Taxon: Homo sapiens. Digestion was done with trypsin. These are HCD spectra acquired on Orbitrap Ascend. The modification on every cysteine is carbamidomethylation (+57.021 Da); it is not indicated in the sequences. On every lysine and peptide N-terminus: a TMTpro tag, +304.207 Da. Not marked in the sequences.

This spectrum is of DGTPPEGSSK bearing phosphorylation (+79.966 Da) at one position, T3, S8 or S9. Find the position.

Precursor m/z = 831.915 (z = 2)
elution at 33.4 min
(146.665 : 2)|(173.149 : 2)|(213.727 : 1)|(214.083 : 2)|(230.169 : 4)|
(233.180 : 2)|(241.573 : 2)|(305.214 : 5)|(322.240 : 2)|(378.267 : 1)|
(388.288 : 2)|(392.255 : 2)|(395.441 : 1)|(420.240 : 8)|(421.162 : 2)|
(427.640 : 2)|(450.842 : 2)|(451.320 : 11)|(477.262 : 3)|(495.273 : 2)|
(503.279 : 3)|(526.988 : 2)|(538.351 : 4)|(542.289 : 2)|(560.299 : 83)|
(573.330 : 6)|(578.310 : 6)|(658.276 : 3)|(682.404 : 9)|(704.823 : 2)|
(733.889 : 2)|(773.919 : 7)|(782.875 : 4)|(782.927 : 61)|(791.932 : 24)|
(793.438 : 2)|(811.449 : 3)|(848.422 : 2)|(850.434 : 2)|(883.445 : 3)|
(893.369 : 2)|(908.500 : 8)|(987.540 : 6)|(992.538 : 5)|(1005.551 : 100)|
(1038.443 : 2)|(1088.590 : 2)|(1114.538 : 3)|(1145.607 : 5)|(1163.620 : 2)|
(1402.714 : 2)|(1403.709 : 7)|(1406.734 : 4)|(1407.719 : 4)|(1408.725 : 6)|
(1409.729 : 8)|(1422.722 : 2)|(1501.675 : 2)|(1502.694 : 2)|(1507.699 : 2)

The modification resides on T3; written in full, DGT[Phospho]PPEGSSK. There is a fit between y4 at 682.404, y6 at 908.500 and y7 at 1005.551 and T3, and none between y4 at 682.404, y6 at 908.500 and y7 at 1005.551 and S8. When tested against y4 at 682.404, y6 at 908.500 and y7 at 1005.551, the placement at T3 holds and the placement at S9 does not.

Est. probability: 0.99
Explained peaks: {"1005.551": "y7", "560.299": "b3-98", "782.927": "prec-98^2", "451.320": "y1", "682.404": "y4", "420.240": "b1", "908.500": "y6", "987.540": "y7-18", "1145.607": "y9-98", "305.214": "intact tag", "538.351": "y2", "477.262": "b2", "658.276": "b3", "811.449": "y5", "883.445": "b6-98", "503.279": "y7^2", "1114.538": "b9-98", "793.438": "y5-18", "1088.590": "y8-98", "1038.443": "b7"}